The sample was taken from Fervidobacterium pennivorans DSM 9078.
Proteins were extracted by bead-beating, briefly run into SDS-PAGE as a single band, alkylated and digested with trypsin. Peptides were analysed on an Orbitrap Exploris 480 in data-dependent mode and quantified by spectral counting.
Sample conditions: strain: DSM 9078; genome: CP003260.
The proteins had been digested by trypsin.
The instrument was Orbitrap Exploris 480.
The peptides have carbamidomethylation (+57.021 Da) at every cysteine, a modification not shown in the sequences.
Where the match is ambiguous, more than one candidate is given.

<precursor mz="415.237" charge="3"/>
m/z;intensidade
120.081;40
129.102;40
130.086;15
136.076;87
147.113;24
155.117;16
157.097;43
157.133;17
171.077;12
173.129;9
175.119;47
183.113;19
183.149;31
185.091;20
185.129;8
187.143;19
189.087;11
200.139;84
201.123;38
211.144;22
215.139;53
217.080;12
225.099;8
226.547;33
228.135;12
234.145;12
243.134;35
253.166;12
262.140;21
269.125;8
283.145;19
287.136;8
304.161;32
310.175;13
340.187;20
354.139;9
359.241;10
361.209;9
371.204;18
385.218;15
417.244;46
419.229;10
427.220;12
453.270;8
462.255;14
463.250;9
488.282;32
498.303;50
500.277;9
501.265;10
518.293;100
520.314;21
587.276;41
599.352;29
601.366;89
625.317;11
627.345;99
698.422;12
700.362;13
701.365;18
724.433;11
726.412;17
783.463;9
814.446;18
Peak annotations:
- y1, 175.119
- y2, 304.161
- y3, 417.244
- y4, 518.293
- b4, 498.303
- b5, 627.345
- b6, 726.412
- y2-NH3, 287.136
- y4-H2O, 500.277
- y4-NH3, 501.265
- y5-H2O, 599.352
- b2-NH3, 253.166
- a6, 698.422
- internal-RID, 385.218
Best candidate: LRIDEVTLER (99%)
Modified residues: none
Matched intensity: 30%
Backbone bonds with an ion: 6 of 9
From protein: Rqc2 homolog RqcH (rqcH, H9UBP6)
Location: 159-168
Organism: Fervidobacterium pennivorans
Neutral mass: 1242.689 Da
Order not shown by the fragments: L1-D4
Probably co-isolated: SPLELLSEHSK/3 at m/z 413.89, with y1 147.113, b2 185.091, y2 234.145, y3 371.204, b4 427.220, y5 587.276, y6 700.362